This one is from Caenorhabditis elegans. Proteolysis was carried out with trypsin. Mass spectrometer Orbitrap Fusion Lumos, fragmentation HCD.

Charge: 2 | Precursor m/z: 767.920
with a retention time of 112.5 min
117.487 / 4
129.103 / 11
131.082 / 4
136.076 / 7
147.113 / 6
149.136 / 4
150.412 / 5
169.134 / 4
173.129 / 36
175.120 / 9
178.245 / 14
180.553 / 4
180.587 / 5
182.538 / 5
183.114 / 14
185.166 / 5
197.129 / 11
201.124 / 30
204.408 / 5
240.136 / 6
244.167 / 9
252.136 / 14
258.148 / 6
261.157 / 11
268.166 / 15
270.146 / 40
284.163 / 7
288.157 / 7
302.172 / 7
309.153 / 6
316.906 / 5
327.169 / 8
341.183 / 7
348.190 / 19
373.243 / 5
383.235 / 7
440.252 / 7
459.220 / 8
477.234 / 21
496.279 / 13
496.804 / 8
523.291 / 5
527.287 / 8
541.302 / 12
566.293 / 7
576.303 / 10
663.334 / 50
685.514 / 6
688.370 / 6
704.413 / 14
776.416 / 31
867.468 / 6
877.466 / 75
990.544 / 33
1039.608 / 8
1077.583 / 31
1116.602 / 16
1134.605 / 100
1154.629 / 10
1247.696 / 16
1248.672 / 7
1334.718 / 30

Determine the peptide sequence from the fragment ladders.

Precursor record: m/z 767.920 | charge 2+ | neutral mass 1533.825 Da.

y series from the C-terminal end, starting value H2O + H+ (19.018):
y1 147.113: +128.095 = K
y? 261.157: +114.044 = a gap consistent with N, or G + G
y? 348.190: +87.033 = S
y? 477.234: +129.044 = E
y? 576.303: +99.069 = V
y? 663.334: +87.031 = S
y? 776.416: +113.082 = L/I
y? 877.466: +101.050 = T
y? 990.544: +113.078 = L/I
y? 1077.583: +87.039 = S
y? 1134.605: +57.022 = G
y? 1247.696: +113.091 = L/I
y? 1334.718: +87.022 = S
Interval from the last y ion to the full peptide (MH+): 200.11 = maybe L/I + S, or T + V; order not shown

b series read N-terminus first; origin at a proton (1.007):
b2 201.124: +200.117 = maybe L/I + S, or T + V; order not shown
b3 288.157: +87.033 = S

Sequence with mass gaps: (200.117 Da)SLGSLTLSVES(114.044 Da)K. Mass does not tell L from I, so L stands for either.

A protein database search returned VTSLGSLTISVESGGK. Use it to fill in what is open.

Gap 200.117 -> VT (200.116)
Gap 114.044 -> GG (114.043)
Calculated mass 1533.825 Da; observed 1533.825 Da.

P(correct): 99%
Fragment assignments: 147.113 -> y1; 261.157 -> y3; 348.190 -> y4; 477.234 -> y5; 576.303 -> y6; 663.334 -> y7; 776.416 -> y8; 877.466 -> y9; 990.544 -> y10; 1077.583 -> y11; 1134.605 -> y12; 1247.696 -> y13; 1334.718 -> y14; 201.124 -> b2; 288.157 -> b3; 129.103 -> y1-H2O; 459.220 -> y5-H2O; 1116.602 -> y12-H2O; 183.114 -> b2-H2O; 270.146 -> b3-H2O; 383.235 -> b4-H2O; 440.252 -> b5-H2O; 527.287 -> b6-H2O; 173.129 -> a2; 240.136 -> SLG-H2O internal; 258.148 -> SLG internal; 284.163 -> TSL-H2O internal; 302.172 -> TSL internal